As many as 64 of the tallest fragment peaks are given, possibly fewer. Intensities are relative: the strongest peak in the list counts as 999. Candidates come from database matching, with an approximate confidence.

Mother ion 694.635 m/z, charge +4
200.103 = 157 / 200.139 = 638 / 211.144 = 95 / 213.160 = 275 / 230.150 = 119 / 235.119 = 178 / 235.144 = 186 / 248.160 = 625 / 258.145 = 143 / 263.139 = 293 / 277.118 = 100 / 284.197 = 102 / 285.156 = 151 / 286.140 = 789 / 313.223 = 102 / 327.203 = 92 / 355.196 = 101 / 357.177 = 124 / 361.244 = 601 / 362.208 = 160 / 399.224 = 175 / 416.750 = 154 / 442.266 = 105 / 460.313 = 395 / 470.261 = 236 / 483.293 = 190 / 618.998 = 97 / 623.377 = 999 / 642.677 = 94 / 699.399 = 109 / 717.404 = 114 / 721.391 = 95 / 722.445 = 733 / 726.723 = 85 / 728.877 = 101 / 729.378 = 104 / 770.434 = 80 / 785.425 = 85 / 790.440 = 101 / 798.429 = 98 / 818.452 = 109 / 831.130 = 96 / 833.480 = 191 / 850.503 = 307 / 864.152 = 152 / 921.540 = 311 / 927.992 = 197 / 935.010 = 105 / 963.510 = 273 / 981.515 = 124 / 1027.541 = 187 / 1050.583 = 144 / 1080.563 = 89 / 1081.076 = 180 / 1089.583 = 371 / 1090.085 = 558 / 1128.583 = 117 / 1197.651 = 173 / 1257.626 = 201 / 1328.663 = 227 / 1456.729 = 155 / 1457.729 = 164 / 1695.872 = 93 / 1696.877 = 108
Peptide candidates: {"GQ[+0.9840]VLAKPGSIKPHTYFEAQVYVLTK": "highly likely"}
PTMs: deamidation on Q2 | Chemical formula: C130H203N31O36 | Organism: Acetivibrio thermocellus | Precursor neutral mass: 2774.511 Da
Fragment assignments: 200.103 AQ internal, 200.139 AK internal, 213.160 VL internal, 230.150 y2-H2O, 235.119 PH internal, 235.144 VY-CO internal, 248.160 y2, 258.145 a3, 263.139 VY internal, 277.118 FE internal, 284.197 VLA internal, 286.140 b3, 313.223 LAK internal, 355.196 PGSI internal, 361.244 y3, 362.208 VYV internal, 399.224 b4, 416.750 y7-H2O 2+, 442.266 a5, 460.313 y4, 470.261 b5, 483.293 PGSIK internal, 618.998 b17 3+, 623.377 y5, 642.677 b18 3+, 699.399 b14-H2O 2+, 722.445 y6, 726.723 y19 3+, 833.480 y7-NH3, 850.503 y7, 921.540 y8, 927.992 b17 2+, 963.510 b18 2+, 1027.541 b19 2+, 1050.583 y9, 1081.076 y19-NH3 2+, 1089.583 y19 2+, 1090.085 y19 2+ 13C, 1197.651 y10, 1695.872 y14, 1696.877 y14 13C

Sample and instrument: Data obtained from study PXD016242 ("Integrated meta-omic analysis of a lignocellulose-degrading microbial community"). Experimental condition: organism: SEM1b microbial consortium (Ruminiclostridium thermocellum, Coprothermobacter proteolyticus, Methanothermobacter thermautotrophicus and others); material: cells from culture; medium: spruce cellulose medium; time: 23 h. The digest was prepared with trypsin. How were the spectra acquired? On Q Exactive, using HCD.